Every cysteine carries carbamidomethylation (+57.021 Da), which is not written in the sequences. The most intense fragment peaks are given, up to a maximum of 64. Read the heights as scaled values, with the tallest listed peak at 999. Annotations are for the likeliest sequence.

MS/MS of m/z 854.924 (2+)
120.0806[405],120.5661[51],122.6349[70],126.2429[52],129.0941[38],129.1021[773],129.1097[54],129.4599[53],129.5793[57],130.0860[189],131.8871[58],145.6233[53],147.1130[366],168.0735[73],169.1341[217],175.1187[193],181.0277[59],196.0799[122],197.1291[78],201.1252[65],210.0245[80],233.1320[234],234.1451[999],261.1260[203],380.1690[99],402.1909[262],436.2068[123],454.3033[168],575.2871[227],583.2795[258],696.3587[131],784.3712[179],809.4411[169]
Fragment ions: y_1 +K at 147.11, y_2 +S at 234.15, y_4 +SD at 436.21, y_5 +F at 583.28, y_6 +I at 696.36, y_7 +L at 809.44, b_2 +M(+15.99)L at 261.13, y_1-18 at 129.10, y_1-17 at 130.09, b_2-64 at 197.13, a_2 at 233.13, a_3 at 380.17, immonium F at 120.08
Interpretation: M(+15.99)LM(+15.99)NQHILIFSDSK (very strong, 99%)
Modified residues: oxidation on M1 and oxidation on M3 | Explained intensity: 65% | Backbone bonds with an ion: 7 of 13 | Taxon: Mus musculus | Measured neutral mass: 1707.833 Da

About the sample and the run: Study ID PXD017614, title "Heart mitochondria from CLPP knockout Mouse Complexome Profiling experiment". The sample originates from Mus musculus. Experimental condition: material: heart mitochondria; extract: digitonin, BN-PAGE gel slices. Enzyme: trypsin. Instrument = Q Exactive. Peaks come from MaxQuant's processed lists, in which most multiply charged fragments are given as 1+.